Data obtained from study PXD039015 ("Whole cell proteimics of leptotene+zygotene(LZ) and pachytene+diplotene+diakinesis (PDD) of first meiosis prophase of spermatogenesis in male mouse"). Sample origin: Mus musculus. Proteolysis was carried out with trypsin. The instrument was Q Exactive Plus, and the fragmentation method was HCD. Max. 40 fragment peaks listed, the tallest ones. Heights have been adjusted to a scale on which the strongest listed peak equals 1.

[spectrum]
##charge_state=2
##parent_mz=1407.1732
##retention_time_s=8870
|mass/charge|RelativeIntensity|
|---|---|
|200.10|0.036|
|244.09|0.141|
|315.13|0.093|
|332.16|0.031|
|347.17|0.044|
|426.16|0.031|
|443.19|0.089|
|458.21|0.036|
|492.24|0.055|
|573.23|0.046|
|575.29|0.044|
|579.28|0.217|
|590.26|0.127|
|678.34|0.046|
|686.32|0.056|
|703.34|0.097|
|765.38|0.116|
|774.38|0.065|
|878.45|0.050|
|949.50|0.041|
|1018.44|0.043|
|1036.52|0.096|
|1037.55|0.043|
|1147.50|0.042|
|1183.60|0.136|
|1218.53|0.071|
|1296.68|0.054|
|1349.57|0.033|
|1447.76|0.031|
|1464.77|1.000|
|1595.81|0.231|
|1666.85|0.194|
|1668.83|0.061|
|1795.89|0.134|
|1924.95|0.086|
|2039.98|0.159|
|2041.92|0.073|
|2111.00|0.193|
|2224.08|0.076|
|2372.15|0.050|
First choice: DQAQFLADEEAMPALFSALSVSSTER (confident, 99%)
Formula: C121H189N31O44S | Precursor mass error: +3.3 ppm | Protein match: Scm polycomb group protein like 2 (Scml2, B1AVB3) | Organism: Mus musculus | Measured neutral mass: 2812.332 Da | Residues whose order the peaks leave open: D1-Q2, P13-A14, S23-R26
Fragment assignments: int QA at 200.10; b2+ at 244.09; b3+ at 315.13; int AQF at 347.17; b4-NH3+ at 426.16; b4+ at 443.19; y4+ at 492.24; b5-NH3+ at 573.23; y5+ at 579.28; b5+ at 590.26; y6+ at 678.34; b6-NH3+ at 686.32; b6+ at 703.34; y7+ at 765.38; b7+ at 774.38; y8+ at 878.45; y9+ at 949.50; b9+ at 1018.44; y10+ at 1036.52; b10+ at 1147.50; y11+ at 1183.60; b11+ at 1218.53; y12+ at 1296.68; b12+ at 1349.57; y14-NH3+ at 1447.76; y14+ at 1464.77; y15+ at 1595.81; y16+ at 1666.85; y17+ at 1795.89; y18+ at 1924.95; y19+ at 2039.98; y20+ at 2111.00; y21+ at 2224.08